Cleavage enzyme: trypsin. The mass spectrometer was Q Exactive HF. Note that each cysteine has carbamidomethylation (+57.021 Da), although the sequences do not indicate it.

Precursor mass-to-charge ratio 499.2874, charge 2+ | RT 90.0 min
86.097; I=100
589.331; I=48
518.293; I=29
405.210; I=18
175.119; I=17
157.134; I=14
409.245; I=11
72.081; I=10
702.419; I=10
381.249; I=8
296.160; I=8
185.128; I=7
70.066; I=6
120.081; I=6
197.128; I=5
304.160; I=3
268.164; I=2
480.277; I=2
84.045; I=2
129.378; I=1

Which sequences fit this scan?
[-17.0265]-QLALALTER (almost certain, 99%)

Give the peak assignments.
175.119 → y1
304.160 → y2
405.210 → y3
518.293 → y4
589.331 → y5
702.419 → y6
296.160 → b3
409.245 → b4
84.045 → a1
197.128 → a2
268.164 → a3
381.249 → a4
157.134 → internal LA-28
185.128 → internal LA
86.097 → imm(L/I)

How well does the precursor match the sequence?
Taking 499.2875 as the calculated m/z, the error equals -0.1 ppm.

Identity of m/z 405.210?
You are looking at y3 at m/z 405.210, which corresponds to the last 3 residues (TER), charge 1+.